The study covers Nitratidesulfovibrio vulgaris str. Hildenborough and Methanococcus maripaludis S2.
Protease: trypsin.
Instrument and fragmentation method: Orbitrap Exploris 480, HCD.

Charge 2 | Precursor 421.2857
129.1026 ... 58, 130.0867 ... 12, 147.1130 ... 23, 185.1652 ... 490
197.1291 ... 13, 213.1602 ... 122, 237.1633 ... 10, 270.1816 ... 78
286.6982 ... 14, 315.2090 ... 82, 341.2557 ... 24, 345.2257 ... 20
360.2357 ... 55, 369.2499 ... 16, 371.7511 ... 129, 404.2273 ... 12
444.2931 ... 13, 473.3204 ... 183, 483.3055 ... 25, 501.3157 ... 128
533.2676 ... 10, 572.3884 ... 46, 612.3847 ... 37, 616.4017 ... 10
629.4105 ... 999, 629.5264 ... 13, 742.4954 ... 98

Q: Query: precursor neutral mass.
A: 840.557 Da. Working: subtract the proton mass 1.00728 from the m/z, then multiply by 2.

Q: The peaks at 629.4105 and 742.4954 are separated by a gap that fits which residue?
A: The difference is 113.0849, which corresponds to leucine or isoleucine (L/I), residue mass 113.0841.

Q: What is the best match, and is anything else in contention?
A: VIGVIGRK
Confidence: almost certain

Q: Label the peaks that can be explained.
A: y1-H2O (129.1026), y1-NH3 (130.0867), y1 (147.1130), a2 (185.1652), b2 (213.1602), y4++ (237.1633), b3 (270.1816), y5++ (286.6982), y6++ (315.2090), a4 (341.2557), y3 (360.2357), b4 (369.2499), y7++ (371.7511), y4 (473.3204), y5 (572.3884), y6-NH3 (612.3847), y6 (629.4105), y7 (742.4954)

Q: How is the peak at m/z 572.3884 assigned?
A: Ion y5 is the peak at m/z 572.3884: the last 5 residues (VIGRK), charge 1+.

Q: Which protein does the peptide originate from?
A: ATP/GTP-binding site motif A (P-loop):Molybdopterin-guanine dinucleotide biosynthesis protein (mobB, Q6LXB1, Methanococcus maripaludis), residues 4 to 11.